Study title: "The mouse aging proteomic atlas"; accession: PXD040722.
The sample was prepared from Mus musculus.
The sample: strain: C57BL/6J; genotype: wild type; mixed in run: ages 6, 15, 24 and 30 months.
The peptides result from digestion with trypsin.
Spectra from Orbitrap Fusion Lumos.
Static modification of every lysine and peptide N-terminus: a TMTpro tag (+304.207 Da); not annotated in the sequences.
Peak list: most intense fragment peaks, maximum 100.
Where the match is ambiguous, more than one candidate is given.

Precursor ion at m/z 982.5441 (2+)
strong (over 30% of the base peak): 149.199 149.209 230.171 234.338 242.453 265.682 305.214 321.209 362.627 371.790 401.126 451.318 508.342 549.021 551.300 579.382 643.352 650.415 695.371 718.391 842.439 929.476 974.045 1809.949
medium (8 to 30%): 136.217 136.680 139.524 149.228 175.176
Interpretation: NM[+31.9898]LFSGTNIAAGK
Certainty: good
Error: +2.2 ppm; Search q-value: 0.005
Peak identities: 579.382 y3+, 508.342 y2+, 695.371 b3+, 305.214 whole tag, 842.439 b4+, 650.415 y4+, 451.318 y1+, 929.476 b5+